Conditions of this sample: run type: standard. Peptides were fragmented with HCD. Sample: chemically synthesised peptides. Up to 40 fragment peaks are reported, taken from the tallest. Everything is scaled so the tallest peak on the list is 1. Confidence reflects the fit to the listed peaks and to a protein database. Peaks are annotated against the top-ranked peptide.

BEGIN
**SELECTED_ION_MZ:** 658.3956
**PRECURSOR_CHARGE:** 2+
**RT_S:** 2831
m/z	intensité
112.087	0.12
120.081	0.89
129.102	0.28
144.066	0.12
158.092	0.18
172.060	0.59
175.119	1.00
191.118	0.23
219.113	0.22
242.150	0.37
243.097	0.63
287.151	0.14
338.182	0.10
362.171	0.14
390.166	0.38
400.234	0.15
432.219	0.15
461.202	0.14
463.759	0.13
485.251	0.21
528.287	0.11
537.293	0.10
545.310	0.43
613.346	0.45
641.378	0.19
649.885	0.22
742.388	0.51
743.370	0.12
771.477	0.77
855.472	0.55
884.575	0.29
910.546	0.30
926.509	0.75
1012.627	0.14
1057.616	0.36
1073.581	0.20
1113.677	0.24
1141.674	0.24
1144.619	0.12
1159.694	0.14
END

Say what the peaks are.
imm(R-NH3): 112.09
imm(F): 120.08
y1-NH3: 158.09
y1: 175.12
b3: 242.15
y3: 432.22
b5-NH3: 528.29
b6-NH3: 641.38
parent-NH3^2: 649.89
b7: 771.48
b8: 884.58
y7-NH3: 910.55
b9: 1012.63
y8-NH3: 1057.62
a10: 1113.68
b10: 1141.67

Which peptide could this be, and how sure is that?
GALFRLLLQER - almost certain

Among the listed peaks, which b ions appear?
b3, b7, b8, b9 and b10.

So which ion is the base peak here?
The identity of the m/z 175.119 peak is y1: the last residue (R), charge 1+.

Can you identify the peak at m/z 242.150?
What appears at m/z 242.150 is b3, namely the first 3 residues (GAL), charge 1+.

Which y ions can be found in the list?
y1 and y3.